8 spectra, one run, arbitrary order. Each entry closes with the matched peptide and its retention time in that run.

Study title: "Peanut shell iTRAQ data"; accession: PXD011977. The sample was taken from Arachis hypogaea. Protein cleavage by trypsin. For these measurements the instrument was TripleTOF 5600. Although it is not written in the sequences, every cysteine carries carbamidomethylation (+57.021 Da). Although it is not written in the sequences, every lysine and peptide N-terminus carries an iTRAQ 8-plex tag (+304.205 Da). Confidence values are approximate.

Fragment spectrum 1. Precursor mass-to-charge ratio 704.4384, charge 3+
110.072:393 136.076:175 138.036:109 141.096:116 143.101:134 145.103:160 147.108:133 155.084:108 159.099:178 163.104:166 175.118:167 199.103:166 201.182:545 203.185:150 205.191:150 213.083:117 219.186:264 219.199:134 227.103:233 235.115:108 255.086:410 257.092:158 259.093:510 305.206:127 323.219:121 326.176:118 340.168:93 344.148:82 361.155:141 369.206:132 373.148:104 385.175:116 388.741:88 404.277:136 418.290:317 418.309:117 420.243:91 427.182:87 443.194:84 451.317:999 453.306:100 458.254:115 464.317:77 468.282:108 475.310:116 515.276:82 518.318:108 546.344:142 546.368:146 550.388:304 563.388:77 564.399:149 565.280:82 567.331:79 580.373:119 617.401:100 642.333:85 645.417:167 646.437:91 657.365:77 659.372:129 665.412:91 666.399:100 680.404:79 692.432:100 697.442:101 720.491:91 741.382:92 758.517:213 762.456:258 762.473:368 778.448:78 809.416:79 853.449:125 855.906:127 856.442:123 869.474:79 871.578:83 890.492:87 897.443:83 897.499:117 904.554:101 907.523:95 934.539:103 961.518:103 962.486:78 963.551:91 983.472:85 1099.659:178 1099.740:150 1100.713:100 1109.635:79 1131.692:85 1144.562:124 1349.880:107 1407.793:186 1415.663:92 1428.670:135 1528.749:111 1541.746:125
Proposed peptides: {"LQVLLLDIHPDVK": "near certain"}
Ion assignments: 451.32 [y1] | 550.39 [y2] | 665.41 [y3] | 762.47 [y4] | 418.29 [b1] | 645.42 [b3] | 758.52 [b4] | 871.58 [b5] | 1109.64 [y7-H2O] | 110.07 [imm(H)]
Eluted at 47.0 min

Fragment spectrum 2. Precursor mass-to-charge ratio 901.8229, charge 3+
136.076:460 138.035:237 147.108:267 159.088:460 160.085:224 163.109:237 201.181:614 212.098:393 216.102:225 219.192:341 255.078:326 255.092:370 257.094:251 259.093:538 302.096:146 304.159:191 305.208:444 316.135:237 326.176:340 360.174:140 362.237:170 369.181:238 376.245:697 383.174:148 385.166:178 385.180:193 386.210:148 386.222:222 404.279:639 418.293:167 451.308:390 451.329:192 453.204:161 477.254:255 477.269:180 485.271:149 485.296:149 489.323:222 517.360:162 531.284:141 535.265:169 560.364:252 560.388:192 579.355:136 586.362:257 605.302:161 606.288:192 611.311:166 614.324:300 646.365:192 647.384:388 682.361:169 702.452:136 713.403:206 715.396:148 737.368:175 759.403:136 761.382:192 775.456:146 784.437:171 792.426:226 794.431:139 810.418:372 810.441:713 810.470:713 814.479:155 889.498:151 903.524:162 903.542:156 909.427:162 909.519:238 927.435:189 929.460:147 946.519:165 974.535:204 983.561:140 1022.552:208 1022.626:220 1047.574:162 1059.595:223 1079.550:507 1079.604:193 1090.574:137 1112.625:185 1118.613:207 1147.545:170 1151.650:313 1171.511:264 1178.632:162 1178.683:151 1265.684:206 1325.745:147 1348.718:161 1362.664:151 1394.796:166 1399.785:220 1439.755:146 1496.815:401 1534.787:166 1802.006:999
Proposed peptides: {"AIASQQSGAFTWEIVPVEVPGGR": "near certain"}
Ion assignments: 386.21 [y4] | 614.32 [y6] | 713.40 [y7] | 810.44 [y8] | 909.52 [y9] | 1151.65 [y11] | 376.25 [b1] | 560.36 [b3] | 775.46 [b5] | 903.52 [b6] | 1047.57 [b8] | 1118.61 [b9] | 1265.68 [b10] | 369.18 [y4-NH3] | 792.43 [y8-H2O] | 1348.72 [b11-H2O] | 1534.79 [b12-H2O]
Eluted at 50.2 min

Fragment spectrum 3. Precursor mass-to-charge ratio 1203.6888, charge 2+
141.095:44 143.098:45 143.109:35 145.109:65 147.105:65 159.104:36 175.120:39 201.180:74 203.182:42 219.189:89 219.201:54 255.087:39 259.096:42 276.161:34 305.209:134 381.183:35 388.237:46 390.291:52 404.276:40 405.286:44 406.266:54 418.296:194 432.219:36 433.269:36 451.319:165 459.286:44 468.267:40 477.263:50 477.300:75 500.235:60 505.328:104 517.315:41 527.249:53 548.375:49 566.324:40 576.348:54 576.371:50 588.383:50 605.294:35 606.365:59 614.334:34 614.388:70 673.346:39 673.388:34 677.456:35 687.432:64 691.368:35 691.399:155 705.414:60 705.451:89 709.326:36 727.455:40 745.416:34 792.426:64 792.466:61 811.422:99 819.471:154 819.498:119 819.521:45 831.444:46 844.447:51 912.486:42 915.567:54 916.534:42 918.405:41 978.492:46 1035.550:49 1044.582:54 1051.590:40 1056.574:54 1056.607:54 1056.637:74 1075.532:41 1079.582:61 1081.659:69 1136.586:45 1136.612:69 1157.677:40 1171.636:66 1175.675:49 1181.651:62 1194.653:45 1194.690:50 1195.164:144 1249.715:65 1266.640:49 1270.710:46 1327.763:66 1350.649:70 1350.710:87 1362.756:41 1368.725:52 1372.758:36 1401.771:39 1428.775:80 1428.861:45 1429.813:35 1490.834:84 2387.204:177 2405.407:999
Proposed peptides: {"ISTVNPYGILETSIYK": "near certain"}
Ion assignments: 451.32 [y1] | 614.39 [y2] | 727.46 [y3] | 1044.58 [y6] | 1157.68 [y7] | 1327.76 [y9] | 1490.83 [y10] | 418.30 [b1] | 505.33 [b2] | 606.37 [b3] | 705.45 [b4] | 819.50 [b5] | 916.53 [b6] | 1136.61 [b8] | 1249.72 [b9] | 687.43 [b4-H2O] | 1194.69 [prec-H2O 2+] | 1195.16 [prec-NH3 2+]
Probably mixed in: TAVDTWGTVDVLVNNAGITR, charge 2, m/z 1203.66; its peaks: 175.12 [y1] | 477.30 [b2] | 1136.59 [b8] | 1171.64 [y11] | 1270.71 [y12] | 1428.78 [y14]
Eluted at 45.9 min

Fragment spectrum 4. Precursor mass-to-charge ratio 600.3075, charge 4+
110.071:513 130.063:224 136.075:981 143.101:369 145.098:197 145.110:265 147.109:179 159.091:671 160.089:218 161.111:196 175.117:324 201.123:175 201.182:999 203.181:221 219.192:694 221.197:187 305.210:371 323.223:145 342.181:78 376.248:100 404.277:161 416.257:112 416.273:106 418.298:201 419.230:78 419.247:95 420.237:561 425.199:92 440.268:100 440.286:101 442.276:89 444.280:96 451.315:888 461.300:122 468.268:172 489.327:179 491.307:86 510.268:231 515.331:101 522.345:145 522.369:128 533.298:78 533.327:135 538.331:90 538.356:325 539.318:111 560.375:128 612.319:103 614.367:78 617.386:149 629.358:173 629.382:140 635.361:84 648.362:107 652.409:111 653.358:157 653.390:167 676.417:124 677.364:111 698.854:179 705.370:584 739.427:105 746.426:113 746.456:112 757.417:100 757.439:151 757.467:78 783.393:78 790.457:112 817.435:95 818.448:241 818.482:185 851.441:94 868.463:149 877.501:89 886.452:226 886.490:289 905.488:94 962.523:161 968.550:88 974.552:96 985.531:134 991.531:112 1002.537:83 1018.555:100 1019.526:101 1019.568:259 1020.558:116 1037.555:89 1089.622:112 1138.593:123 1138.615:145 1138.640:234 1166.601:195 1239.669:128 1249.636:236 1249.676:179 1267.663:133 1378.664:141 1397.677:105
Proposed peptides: {"RVESEGGFTEYWDSK": "near certain"}
Ion assignments: 451.32 [y1] | 538.36 [y2] | 420.24 [y4 2+] | 1002.54 [y5] | 560.38 [b2] | 905.49 [b5] | 962.52 [b6] | 1019.53 [b7] | 510.27 [b7 2+] | 1166.60 [b8] | 1267.66 [b9] | 698.85 [b10 2+] | 635.36 [y3-H2O] | 1249.64 [b9-H2O] | 1378.66 [b10-H2O] | 877.50 [a5] | 1138.62 [a8] | 136.08 [imm(Y)] | 159.09 [imm(W)] | 305.21 [whole tag]
Eluted at 20.9 min

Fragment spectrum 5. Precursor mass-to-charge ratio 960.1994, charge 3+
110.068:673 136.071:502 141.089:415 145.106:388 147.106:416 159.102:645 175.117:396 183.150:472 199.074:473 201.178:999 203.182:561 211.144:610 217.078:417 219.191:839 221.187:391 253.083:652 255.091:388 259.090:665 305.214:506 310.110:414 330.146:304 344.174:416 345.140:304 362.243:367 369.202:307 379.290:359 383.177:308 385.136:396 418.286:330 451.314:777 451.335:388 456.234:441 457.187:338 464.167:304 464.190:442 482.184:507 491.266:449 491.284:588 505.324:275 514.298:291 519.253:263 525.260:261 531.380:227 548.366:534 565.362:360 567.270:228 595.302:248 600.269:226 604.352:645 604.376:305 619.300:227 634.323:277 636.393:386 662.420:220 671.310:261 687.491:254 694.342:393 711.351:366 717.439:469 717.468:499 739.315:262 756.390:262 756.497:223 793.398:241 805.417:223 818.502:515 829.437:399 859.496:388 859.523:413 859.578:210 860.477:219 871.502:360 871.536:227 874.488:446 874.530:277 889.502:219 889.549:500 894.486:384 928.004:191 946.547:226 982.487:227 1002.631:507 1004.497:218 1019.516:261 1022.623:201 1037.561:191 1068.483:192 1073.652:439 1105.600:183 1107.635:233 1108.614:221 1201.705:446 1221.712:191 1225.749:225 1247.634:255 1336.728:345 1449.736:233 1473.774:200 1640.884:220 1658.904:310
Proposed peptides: {"GEILTALAQFGHDLTLEEANK": "near certain"}
Ion assignments: 451.31 [y1] | 565.36 [y2] | 636.39 [y3] | 894.49 [y5] | 1108.61 [y7] | 1221.71 [y8] | 1336.73 [y9] | 1473.77 [y10] | 491.28 [b2] | 604.35 [b3] | 717.44 [b4] | 818.50 [b5] | 1002.63 [b7] | 1073.65 [b8] | 1201.71 [b9] | 829.44 [b13 2+] | 871.50 [b6-H2O] | 1640.88 [b13-NH3] | 928.00 [b15-NH3 2+] | 305.21 [whole tag]
Eluted at 57.8 min

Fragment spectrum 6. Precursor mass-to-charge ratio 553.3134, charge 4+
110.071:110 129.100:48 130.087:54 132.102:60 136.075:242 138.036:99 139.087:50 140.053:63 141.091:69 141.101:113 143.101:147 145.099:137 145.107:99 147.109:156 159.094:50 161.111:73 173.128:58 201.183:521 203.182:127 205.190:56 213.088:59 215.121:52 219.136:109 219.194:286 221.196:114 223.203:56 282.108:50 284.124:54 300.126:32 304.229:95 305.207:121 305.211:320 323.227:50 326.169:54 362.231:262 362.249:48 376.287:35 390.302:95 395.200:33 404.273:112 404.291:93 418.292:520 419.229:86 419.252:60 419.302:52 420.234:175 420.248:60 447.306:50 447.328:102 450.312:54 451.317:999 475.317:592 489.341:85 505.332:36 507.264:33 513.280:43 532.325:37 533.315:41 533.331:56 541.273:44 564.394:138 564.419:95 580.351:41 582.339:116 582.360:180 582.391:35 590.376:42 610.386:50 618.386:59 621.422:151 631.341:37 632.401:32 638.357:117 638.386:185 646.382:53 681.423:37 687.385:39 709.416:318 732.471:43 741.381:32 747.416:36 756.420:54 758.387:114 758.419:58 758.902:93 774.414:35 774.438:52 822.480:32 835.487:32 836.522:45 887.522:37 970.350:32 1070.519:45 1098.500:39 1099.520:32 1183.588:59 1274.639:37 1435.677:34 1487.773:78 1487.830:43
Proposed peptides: {"IAEELDRTPGEIMK": "near certain"}
Ion assignments: 451.32 [y1] | 582.36 [y2] | 418.29 [b1] | 489.34 [b2] | 618.39 [b3] | 747.42 [b4] | 758.39 [b11 2+] | 390.30 [a1] | 590.38 [a3] | 284.12 [internal PGE] | 305.21 [whole tag]
Eluted at 26.0 min

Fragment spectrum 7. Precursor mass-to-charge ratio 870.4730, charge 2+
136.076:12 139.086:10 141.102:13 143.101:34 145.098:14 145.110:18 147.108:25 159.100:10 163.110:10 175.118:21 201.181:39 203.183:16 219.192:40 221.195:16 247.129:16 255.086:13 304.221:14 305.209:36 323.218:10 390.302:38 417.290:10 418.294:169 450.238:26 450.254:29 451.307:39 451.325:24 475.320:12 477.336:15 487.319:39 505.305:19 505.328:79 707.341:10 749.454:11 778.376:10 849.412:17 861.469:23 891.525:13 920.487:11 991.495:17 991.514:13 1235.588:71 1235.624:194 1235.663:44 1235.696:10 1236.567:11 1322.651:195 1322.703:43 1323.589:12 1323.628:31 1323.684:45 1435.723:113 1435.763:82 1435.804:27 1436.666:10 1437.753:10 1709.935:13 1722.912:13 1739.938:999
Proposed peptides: {"LSPFAAAAQEAGFR": "near certain"}
Ion assignments: 175.12 [y1] | 450.24 [y4] | 707.34 [y6] | 778.38 [y7] | 849.41 [y8] | 991.50 [y10] | 1235.62 [y12] | 1322.65 [y13] | 418.29 [b1] | 505.33 [b2] | 749.45 [b4] | 891.53 [b6] | 487.32 [b2-H2O] | 390.30 [a1] | 477.34 [a2] | 861.47 [prec-H2O 2+] | 1739.94 [prec]
Eluted at 38.3 min

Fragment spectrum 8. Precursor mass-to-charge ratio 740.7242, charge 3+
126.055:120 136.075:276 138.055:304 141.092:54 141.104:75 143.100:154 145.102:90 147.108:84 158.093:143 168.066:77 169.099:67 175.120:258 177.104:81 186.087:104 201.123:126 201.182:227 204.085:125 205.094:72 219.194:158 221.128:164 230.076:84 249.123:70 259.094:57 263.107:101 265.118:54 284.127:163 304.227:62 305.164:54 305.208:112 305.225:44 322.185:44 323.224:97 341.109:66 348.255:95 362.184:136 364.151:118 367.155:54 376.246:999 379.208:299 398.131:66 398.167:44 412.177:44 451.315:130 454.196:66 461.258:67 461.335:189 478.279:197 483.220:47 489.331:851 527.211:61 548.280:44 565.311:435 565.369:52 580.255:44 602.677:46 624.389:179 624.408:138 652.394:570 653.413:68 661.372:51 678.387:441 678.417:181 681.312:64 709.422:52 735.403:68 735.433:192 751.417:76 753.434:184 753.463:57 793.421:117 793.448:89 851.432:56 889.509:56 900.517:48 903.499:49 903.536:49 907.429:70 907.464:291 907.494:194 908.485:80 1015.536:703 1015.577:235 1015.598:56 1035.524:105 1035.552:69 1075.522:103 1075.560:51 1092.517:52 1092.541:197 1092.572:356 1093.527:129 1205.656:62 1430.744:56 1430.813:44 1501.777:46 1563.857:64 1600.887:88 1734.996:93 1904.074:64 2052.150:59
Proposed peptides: {"ALYTFDIGQNDLSVGFR": "near certain"}
Ion assignments: 175.12 [y1] | 322.19 [y2] | 379.21 [y3] | 478.28 [y4] | 565.31 [y5] | 678.39 [y6] | 793.42 [y7] | 907.46 [y8] | 1035.52 [y9] | 1092.54 [y10] | 376.25 [b1] | 489.33 [b2] | 652.39 [b3] | 753.43 [b4] | 900.52 [b5] | 1015.54 [b6] | 158.09 [y1-NH3] | 305.16 [y2-NH3] | 362.18 [y3-NH3] | 461.26 [y4-NH3] | 548.28 [y5-NH3] | 661.37 [y6-NH3] | 1075.52 [y10-NH3] | 735.43 [b4-H2O] | 348.26 [a1] | 461.34 [a2] | 624.41 [a3] | 186.09 [internal GQ] | 201.12 [internal LS] | 221.13 [internal TF-CO] | 230.08 [internal ND] | 249.12 [internal TF] | 265.12 [internal YT] | 364.15 [internal TFD] | 527.21 [internal YTFD] | 136.08 [imm(Y)]
Eluted at 47.9 min